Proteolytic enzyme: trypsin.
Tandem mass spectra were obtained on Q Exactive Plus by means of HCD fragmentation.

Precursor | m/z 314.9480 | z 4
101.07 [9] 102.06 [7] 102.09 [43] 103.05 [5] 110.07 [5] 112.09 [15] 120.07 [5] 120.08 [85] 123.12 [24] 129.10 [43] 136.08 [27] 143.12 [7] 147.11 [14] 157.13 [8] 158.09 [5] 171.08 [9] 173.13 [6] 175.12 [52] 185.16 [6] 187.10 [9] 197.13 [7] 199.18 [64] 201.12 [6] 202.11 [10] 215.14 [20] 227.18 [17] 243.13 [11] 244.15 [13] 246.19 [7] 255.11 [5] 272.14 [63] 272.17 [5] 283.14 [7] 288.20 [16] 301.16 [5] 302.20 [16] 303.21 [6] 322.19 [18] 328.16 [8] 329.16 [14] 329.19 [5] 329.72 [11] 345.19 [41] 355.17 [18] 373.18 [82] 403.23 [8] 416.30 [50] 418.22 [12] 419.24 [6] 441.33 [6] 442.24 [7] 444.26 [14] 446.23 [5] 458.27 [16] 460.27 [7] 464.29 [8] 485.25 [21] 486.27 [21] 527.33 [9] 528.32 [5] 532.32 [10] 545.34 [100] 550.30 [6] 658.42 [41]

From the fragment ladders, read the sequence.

The precursor at m/z 314.9480, charge 4+, has a neutral mass of 1255.763 Da.

The y series goes from the C-terminus, and its starting value is water plus a proton (19.018):
y1 175.12: +156.10 = R
y2 303.21: +128.09 = K
y3 416.30: +113.09 = L/I
y4 545.34: +129.04 = E
y5 658.42: +113.08 = L/I
MH+ minus the last y ion: 598.35 = an unassigned stretch

The b series is read from the N-terminus and starts from a proton (1.007):
b2 272.14: +271.13 = a gap that could be D + R
b3 373.18: +101.04 = T
b4 486.27: +113.09 = L/I

From b 486.27, y 658.42 and the neutral mass: 113.09 = L/I

The steps fix [gap 271.13]TLLLELKR, where a mass stands for residues that they leave open. L = Leu or Ile.

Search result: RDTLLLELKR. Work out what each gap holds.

Gap 271.13 -> RD (271.128)
Peptide mass: 1255.761 Da (calculated).

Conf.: very strong, 99%
Peak assignments: 175.12 (y1); 303.21 (y2); 416.30 (y3); 545.34 (y4); 658.42 (y5); 329.72 (y5++); 272.14 (b2); 373.18 (b3); 187.10 (b3++); 486.27 (b4); 158.09 (y1-NH3); 527.33 (y4-H2O); 255.11 (b2-NH3); 355.17 (b3-H2O); 345.19 (a3); 458.27 (a4); 197.13 (internal TL-H2O); 199.18 (internal LL-CO); 215.14 (internal TL); 227.18 (internal LL); 243.13 (internal LE); 102.06 (immonium E); 112.09 (immonium R-NH3)